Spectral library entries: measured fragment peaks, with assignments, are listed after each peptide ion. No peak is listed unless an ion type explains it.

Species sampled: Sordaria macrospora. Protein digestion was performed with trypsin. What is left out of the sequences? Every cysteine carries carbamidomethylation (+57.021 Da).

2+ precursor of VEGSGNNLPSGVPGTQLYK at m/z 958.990
310.175 3 y2+
384.188 3 PGTQ internal
423.260 2 y3+
497.273 4 PGTQL internal
526.227 3 b6-H2O+
551.319 2 y4+
641.253 6 b7-NH3+
658.280 3 b7+
660.336 4 PGTQLY internal
743.367 3 a8+
753.353 4 b8-H2O+
754.338 7 b8-NH3+
771.362 10 b8+
788.429 4 y7-H2O+
806.439 73 y7+
905.506 2 y8+
962.532 5 y9+
1049.560 4 y10+
1111.535 4 b12+
1128.605 5 y11-H2O+
1146.615 100 y11+
1259.700 9 y12+
1373.739 4 y13+
Match confidence: 99%

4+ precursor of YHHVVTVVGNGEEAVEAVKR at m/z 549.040
172.071 13 GN internal
173.128 29 VT-CO internal
175.119 33 y1+
187.071 10 GE internal
201.123 22 VT internal
237.134 10 HV internal
301.129 20 b2+
303.214 17 y2+
402.281 16 y3+
420.176 12 b3-H2O+
438.186 56 b3+
473.318 43 y4+
537.254 43 b4+
602.361 93 y5+
608.324 21 a5+
621.310 16 y12-NH3++
636.323 46 b5+
701.431 70 y6+
719.361 100 b6-H2O+
737.371 60 b6+
772.467 88 y7+
808.448 10 a7+
818.431 69 b7-H2O+
836.444 20 b7+
901.505 77 y8+
1087.573 62 y10+
1201.612 27 y11+
1258.635 83 y12+
1357.703 48 y13+
Match confidence: 98%